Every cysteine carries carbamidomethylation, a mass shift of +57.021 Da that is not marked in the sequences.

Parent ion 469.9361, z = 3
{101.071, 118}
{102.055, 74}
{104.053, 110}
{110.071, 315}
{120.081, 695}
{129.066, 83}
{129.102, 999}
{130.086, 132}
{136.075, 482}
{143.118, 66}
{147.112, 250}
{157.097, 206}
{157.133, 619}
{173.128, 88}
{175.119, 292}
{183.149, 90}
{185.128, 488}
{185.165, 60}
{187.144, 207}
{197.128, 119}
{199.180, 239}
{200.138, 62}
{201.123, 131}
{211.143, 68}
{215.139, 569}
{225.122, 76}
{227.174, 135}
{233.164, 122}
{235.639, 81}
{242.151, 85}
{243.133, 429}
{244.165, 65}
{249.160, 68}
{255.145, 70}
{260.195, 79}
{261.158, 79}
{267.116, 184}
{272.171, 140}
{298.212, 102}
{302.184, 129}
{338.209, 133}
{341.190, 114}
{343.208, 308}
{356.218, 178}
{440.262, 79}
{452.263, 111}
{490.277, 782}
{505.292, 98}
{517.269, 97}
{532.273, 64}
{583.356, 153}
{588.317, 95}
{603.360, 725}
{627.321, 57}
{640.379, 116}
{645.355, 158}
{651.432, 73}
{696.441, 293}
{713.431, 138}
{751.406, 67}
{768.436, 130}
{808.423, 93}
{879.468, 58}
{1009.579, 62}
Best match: GVLELQQSLVGHK
How sure: 99%
Modified residues: none
Formula: C62H106N18O19
Precursor error: -1.2 ppm
Intensity explained: 24%
Cleavages seen: 6 of 12
Protein match: Probable cytosolic iron-sulfur protein assembly protein Ciao1 (100119325, A0A7M7HA95)
Protein's organism: Nasonia vitripennis
Peak annotations: 101.071 [Q immonium], 102.055 [E immonium], 110.071 [H immonium], 129.102 [a2], 130.086 [y1-NH3], 147.112 [y1], 157.097 [b2], 338.209 [internal LEL-H2O], 341.190 [y3], 356.218 [internal LEL], 440.262 [y4], 505.292 [y9++], 640.379 [y6], 751.406 [b7-NH3], 879.468 [y8-NH3], 1009.579 [y9]

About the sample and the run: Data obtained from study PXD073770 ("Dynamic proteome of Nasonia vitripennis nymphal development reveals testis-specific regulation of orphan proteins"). Biological source: Nasonia vitripennis. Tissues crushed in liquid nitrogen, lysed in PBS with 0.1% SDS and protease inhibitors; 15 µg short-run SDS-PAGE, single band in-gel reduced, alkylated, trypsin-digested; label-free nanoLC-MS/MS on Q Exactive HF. Peptides were generated by digestion with trypsin. Measurements were performed with Q Exactive HF as the instrument.